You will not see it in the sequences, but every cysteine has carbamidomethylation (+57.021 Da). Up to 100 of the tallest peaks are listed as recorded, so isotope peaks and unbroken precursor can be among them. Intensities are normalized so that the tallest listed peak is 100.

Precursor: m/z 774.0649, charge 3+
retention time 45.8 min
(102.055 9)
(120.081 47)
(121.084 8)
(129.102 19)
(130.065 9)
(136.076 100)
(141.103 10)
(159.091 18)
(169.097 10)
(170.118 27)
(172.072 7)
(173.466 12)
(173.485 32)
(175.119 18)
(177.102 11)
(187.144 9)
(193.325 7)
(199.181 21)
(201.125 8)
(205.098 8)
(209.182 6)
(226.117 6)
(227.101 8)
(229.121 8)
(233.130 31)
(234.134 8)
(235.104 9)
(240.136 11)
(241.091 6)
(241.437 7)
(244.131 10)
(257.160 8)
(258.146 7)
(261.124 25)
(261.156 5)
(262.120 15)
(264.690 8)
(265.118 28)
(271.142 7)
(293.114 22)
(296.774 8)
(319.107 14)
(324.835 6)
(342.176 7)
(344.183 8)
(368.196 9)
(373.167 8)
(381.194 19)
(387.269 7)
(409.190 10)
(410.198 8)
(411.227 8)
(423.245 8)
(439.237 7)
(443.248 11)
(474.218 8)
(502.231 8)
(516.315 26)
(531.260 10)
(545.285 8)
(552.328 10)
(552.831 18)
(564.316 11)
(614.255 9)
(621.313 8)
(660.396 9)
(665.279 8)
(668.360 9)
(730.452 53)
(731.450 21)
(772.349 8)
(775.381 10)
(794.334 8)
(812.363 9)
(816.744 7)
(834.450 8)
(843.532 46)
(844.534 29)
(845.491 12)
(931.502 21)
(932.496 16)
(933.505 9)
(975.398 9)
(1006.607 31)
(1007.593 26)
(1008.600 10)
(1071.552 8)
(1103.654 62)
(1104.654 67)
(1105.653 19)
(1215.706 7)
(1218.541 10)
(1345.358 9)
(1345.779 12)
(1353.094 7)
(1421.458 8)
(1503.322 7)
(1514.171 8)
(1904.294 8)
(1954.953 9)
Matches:
#1 YEEDKFYLEPYLK[hydroxyisobutyryl]EVIR: fairly confident
Mods: hydroxyisobutyrylation on K13 | Precursor mass error: +2.3 ppm | Protein: Cytochrome b-c1 complex subunit 7 (Uqcrb, Q9D855) | Residues: 84-100 | Species: Mus musculus
Fragment ions: imm Y at 136.076; y8+ iso1 at 1104.654; y8+ at 1103.654; y5+ at 730.452; imm F at 120.081; y6+ at 843.532; y7+ at 1006.607; y6+ iso1 at 844.534; a2+ at 265.118; y4+ at 516.315; b2+ at 293.114; y5+ iso1 at 731.450; y8+ iso2 at 1105.653; y1+ at 175.119; y10+ at 1345.779; int. K[hydroxyisobutyryl]EV at 443.248; y8++ at 552.328; b6+ at 812.363; imm E at 102.055; b7+ at 975.398; b5+ at 665.279; imm F iso1 at 121.084; b6-H2O+ at 794.334; int. KFY at 439.237; y3+ at 387.269

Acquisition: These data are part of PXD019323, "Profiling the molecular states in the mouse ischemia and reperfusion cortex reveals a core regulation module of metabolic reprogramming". Species of origin: Mus musculus. Protein digestion was performed with trypsin. Precursors were fragmented using HCD; instrument: Q Exactive Plus.